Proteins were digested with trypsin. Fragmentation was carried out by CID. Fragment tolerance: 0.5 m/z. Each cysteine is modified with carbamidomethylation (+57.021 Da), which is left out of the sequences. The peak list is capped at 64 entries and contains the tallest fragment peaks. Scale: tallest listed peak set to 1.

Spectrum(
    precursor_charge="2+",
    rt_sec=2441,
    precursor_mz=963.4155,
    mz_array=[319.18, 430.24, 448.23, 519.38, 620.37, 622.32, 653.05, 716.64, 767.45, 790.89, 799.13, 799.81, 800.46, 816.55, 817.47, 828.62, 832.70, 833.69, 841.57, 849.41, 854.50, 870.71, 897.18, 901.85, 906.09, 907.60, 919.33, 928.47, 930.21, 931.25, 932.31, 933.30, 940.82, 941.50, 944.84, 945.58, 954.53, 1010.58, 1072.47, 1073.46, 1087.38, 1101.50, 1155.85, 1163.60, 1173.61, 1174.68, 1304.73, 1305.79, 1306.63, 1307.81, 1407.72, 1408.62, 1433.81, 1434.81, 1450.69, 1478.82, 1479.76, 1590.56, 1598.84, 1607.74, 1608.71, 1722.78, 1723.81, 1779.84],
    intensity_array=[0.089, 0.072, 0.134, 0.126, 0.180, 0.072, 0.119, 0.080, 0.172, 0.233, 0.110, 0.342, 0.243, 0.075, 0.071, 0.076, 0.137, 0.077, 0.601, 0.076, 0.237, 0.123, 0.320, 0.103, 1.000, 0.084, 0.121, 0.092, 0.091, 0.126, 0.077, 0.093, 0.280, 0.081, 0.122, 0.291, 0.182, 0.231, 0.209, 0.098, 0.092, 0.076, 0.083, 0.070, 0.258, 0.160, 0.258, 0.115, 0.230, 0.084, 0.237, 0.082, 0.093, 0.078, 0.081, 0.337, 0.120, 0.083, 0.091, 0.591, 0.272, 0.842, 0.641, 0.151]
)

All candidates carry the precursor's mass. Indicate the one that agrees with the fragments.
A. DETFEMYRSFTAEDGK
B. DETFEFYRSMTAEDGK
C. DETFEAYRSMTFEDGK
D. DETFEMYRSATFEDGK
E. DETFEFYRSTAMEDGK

Answer: A
The counts of b and y ions that match are 22 for A, 18 for B, 13 for C, 18 for D and 14 for E.

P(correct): 99%
Fragment assignments:
y15^2+	906.09
b14	1722.78
b14 isotope	1723.81
y14^2+	841.57
b13	1607.74
b12	1478.82
y15-H2O^2+	897.18
b13 isotope	1608.71
y10	1173.61
y11	1304.73
b11	1407.72
y8	854.50
y13^2+	790.89
y9	1010.58
b10	1306.63
b8	1072.47
p-H2O^2+	954.53
y6	620.37
y7	767.45
y10 isotope	1174.68
b15	1779.84
y4	448.23
y5	519.38
b12 isotope	1479.76
y11^2+	653.05
y11 isotope	1305.79
b8 isotope	1073.46
y12	1433.81
y3	319.18
b10 isotope	1307.81
b11 isotope	1408.62
a12	1450.69
y12 isotope	1434.81
b5	622.32
y4-H2O	430.24